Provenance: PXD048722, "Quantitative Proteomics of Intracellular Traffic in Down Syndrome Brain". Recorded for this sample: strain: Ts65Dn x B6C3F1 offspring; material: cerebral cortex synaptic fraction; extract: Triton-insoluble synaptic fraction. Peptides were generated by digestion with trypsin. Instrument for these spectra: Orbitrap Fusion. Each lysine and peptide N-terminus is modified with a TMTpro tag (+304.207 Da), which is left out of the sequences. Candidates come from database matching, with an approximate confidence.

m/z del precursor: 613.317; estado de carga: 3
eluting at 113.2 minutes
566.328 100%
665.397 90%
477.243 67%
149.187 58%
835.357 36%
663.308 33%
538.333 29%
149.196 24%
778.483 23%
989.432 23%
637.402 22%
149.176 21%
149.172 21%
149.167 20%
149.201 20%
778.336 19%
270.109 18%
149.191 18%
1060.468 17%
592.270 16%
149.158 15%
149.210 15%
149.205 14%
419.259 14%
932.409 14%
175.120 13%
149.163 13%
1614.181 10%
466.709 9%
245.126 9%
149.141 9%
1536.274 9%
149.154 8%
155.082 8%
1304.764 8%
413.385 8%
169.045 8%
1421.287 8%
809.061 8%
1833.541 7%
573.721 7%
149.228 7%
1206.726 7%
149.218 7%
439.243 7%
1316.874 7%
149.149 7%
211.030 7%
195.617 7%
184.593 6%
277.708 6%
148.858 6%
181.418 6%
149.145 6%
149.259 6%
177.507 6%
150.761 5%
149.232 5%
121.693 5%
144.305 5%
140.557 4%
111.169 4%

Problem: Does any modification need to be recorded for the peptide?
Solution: No, none to report.

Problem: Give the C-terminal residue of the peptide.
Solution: Arginine [R].

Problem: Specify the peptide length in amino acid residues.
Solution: It has 17 residues.

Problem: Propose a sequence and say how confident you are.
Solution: GGFVLAGPGDADGASSR
Confidence: 99%

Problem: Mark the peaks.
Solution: 175.12 y1 +R | 477.24 y5 | 592.27 y6 +D | 663.31 y7 +A | 778.34 y8 +D | 835.36 y9 +G | 932.41 y10 +P | 466.71 y10++ | 989.43 y11 +G | 1060.47 y12 +A | 419.26 b2 +GG | 566.33 b3 +F | 665.40 b4 +V | 778.48 b5 +L | 245.13 y2-NH3 | 538.33 a3 | 637.40 a4 | 155.08 internal-GP | 270.11 internal-PGD

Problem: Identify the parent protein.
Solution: Junctophilin-4 (Jph4, Q80WT0), residues 193 to 209.

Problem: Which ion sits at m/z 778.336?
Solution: The identity of the m/z 778.336 peak is y8: the last 8 residues (DADGASSR), charge 1+.

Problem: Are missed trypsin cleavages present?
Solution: No.